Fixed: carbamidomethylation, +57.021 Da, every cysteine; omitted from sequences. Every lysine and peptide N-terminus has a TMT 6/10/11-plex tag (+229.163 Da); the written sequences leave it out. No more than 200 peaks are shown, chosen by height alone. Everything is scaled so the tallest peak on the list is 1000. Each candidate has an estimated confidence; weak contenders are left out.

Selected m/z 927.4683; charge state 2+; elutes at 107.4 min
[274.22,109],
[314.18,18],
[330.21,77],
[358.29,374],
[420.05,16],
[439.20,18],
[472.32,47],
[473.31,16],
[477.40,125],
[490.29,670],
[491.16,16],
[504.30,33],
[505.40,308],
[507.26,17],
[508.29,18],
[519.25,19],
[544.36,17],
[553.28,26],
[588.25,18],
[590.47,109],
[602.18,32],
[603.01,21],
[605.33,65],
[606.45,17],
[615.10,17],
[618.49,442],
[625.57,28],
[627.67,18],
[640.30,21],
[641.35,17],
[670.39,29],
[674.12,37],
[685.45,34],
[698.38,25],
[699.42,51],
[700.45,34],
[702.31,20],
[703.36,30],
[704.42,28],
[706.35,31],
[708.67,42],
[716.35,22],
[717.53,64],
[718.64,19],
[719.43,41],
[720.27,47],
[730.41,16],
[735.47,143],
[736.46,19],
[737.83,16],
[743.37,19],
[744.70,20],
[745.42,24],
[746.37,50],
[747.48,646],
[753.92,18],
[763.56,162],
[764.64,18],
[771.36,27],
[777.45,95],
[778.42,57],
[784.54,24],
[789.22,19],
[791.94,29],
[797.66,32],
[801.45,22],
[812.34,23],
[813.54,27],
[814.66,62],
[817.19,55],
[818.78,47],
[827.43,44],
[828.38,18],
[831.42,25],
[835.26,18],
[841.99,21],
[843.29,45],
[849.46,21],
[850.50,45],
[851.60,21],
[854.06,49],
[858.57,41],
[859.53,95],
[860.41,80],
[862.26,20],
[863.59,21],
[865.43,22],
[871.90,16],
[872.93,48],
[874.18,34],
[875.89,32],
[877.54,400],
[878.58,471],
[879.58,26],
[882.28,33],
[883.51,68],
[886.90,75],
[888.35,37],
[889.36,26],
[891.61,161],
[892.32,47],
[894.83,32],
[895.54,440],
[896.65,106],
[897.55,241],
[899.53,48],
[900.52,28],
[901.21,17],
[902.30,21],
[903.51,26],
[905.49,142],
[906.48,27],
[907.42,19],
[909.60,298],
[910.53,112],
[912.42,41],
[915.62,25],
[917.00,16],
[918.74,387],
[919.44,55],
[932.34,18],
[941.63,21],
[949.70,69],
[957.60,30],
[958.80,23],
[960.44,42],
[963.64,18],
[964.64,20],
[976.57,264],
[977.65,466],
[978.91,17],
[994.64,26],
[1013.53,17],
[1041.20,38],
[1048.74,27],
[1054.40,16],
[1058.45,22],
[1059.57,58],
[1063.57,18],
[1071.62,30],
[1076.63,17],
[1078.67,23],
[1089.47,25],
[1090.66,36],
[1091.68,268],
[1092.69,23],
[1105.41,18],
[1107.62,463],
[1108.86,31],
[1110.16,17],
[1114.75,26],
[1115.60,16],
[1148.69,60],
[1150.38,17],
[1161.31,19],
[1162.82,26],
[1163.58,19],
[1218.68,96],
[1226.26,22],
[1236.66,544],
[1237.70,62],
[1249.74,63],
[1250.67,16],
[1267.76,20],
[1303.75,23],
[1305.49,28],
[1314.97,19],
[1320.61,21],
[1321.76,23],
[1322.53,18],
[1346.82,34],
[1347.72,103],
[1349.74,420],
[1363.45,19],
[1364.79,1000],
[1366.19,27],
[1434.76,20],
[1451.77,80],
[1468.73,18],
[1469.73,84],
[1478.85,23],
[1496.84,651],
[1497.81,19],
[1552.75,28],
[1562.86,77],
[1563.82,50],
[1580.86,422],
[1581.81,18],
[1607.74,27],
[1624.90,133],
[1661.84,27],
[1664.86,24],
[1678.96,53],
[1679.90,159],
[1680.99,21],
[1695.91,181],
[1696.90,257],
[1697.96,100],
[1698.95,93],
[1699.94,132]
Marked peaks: 274.22 y2; 490.29 y4; 605.33 y5; 706.35 y6; 763.56 y7; 877.54 y8; 976.57 y9; 1107.62 y10; 1236.66 y11; 1349.74 y12; 1496.84 y13; 358.29 b1; 505.40 b2; 618.49 b3; 747.48 b4; 878.58 b5; 977.65 b6; 1091.68 b7; 1148.69 b8; 1249.74 b9; 1364.79 b10; 1451.77 b11; 1580.86 b12; 1679.90 b13; 472.32 y4-H2O; 745.42 y7-H2O; 859.53 y8-H2O; 1218.68 y11-H2O; 1478.85 y13-H2O; 1346.82 b10-H2O; 1347.72 b10-NH3; 1562.86 b12-H2O; 1661.84 b13-H2O; 477.40 a2; 590.47 a3; 719.43 a4; 850.50 a5; 949.70 a6; 918.74 p-H2O++; 491.16 y4 13C; 606.45 y5 13C; 764.64 y7 13C; 879.58 b5 13C; 1092.69 b7 13C; 1237.70 y11 13C; 1250.67 b9 13C; 1497.81 y13 13C; 1581.81 b12 13C; 1680.99 b13 13C
Call: QFIEMVNGTDSEVR
Estimated probability: 0.99
Modified residues: only the fixed ones
Molecular formula: C76[13C]4H129N20[15N]O27S
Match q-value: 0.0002
Protein match: Ran-binding protein 9 (RANBP9, Q96S59)
Position in protein: 448-461

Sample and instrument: Taxon: Homo sapiens. Digestion: trypsin. Spectra from Orbitrap Fusion Lumos, fragmentation method CID. Fragments were measured at unit resolution, so match them within 0.5 m/z.